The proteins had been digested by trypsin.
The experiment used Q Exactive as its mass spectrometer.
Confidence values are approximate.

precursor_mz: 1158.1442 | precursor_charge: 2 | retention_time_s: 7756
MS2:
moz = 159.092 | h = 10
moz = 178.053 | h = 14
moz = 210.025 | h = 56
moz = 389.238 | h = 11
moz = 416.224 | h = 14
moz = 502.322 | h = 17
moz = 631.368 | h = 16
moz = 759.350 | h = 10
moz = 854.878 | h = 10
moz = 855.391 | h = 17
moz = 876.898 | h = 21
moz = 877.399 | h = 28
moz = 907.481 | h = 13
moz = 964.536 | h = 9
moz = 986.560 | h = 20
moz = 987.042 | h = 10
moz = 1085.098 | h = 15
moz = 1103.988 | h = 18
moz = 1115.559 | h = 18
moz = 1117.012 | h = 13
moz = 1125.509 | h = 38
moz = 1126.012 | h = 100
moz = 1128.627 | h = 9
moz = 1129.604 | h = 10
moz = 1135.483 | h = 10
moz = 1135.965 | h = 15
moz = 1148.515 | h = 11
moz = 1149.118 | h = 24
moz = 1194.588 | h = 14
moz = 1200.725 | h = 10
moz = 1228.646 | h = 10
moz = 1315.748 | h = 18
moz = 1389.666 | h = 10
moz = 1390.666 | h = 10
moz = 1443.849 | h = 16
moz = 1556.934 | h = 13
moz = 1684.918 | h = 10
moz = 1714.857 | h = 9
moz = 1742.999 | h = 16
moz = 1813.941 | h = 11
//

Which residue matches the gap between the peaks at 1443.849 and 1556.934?
The interval measures 113.085 and matches leucine or isoleucine (L/I), residue mass 113.084.

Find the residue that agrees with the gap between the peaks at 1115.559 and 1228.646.
Spacing 113.087 -> leucine or isoleucine (L/I), residue mass 113.084.

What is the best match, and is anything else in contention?
* LTETQGELKDLTQKVELLEK	99%

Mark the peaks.
y(3) +LEK (389.238), y(4) +L (502.322), y(5) +E (631.368), y(10) (1200.725), y(11) +D (1315.748), y(12) +K (1443.849), y(13) +L (1556.934), y(15) +GE (1742.999), y(17)^2+ +TQ (986.560), b(7) (759.350), b(10) +LKD (1115.559), b(11) +L (1228.646), b(15) (1684.918), b(16) +E (1813.941), b(16)^2+ (907.481), b(19)^2+ +LLE (1085.098)

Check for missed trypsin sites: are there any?
2: after K9 and K14.

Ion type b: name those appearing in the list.
b7, b10, b11, b15, b16 and b19.

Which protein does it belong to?
Small kinetochore-associated protein (KNSTRN, Q9Y448, Homo sapiens), residues 193 to 212; number of other genes with the same peptide: 1.